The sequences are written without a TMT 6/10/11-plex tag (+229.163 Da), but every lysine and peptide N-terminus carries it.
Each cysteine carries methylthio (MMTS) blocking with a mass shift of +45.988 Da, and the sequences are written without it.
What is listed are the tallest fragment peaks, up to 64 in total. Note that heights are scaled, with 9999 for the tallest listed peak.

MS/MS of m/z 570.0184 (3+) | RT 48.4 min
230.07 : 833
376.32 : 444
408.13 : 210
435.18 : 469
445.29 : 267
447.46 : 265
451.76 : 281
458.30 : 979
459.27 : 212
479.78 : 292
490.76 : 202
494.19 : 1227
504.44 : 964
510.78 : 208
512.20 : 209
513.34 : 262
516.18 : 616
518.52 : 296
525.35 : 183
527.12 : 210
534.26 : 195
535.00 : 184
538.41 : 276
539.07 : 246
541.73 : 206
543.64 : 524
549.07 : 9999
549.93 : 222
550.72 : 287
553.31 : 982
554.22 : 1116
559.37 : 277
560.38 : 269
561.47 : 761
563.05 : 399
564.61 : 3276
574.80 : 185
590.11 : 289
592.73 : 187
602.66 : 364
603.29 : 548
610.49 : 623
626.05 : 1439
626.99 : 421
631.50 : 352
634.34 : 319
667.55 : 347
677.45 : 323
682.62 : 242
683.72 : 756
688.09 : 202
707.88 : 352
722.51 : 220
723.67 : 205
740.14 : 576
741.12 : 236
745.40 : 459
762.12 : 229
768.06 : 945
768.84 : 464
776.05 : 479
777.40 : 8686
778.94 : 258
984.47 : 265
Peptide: LDKGNFAGAK (95%)
PTMs: only the fixed ones
Monoisotopic mass: 1707.0288 Da
Precursor error: +2.7 ppm
Explained intensity: 14%
Protein match: Cadherin EGF LAG seven-pass G-type receptor 2 (CELSR2, Q9HCU4)
Residues: 2174-2183
Taxon: Homo sapiens
Measured neutral mass: 1707.033 Da
Residues the ladder does not order: L1-D2, K3-N5, F6-A7
Peak assignments: b2++ = 230.07; y1 = 376.32; b2 = 458.30; b2 isotope = 459.27; b5++ = 494.19; y3 = 504.44; y8++ = 626.05; b8++ = 631.50; y5 = 722.51

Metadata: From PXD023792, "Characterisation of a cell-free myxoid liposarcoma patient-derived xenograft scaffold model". The analysed material came from Homo sapiens. Experimental condition: material: decellularised tumour scaffold; clinical group: myxoid liposarcoma. The sample was digested using trypsin. The instrument in this experiment was Orbitrap Fusion; ions were fragmented by CID. Expect fragment mass errors of up to 0.5 m/z.